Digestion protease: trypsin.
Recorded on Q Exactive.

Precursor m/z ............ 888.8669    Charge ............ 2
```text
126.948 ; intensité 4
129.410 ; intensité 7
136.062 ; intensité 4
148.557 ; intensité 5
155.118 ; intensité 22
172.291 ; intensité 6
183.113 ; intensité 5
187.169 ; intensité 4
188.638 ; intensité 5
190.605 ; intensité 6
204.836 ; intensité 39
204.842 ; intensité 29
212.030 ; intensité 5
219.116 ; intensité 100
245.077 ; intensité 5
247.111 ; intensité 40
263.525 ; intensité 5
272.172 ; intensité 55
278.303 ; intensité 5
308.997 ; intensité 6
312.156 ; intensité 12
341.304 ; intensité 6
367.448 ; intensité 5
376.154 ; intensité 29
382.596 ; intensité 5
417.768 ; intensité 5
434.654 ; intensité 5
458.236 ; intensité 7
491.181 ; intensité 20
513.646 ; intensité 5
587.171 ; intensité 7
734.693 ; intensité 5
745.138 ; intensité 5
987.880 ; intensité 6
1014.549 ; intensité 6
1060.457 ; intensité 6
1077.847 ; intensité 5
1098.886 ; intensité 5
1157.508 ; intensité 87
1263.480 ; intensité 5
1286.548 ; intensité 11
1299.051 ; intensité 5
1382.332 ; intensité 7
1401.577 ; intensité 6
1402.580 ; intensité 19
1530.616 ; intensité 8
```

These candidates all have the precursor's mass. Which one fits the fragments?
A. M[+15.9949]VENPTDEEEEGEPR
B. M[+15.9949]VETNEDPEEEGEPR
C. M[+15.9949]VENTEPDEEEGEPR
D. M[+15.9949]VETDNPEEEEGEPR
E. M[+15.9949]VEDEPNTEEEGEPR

Best fit: E
In terms of matched b and y ions, the counts are 6 for A, 6 for B, 6 for C, 6 for D and 10 for E.

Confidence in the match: 0.99
Peak identities: 183.11 -> b2-CH4SO; 219.12 -> a2; 245.08 -> int(ED); 247.11 -> b2; 272.17 -> y2; 312.16 -> b3-CH4SO; 376.15 -> b3; 458.24 -> y4; 491.18 -> b4; 1060.46 -> y9; 1157.51 -> y10; 1286.55 -> y11; 1401.58 -> y12; 1530.62 -> y13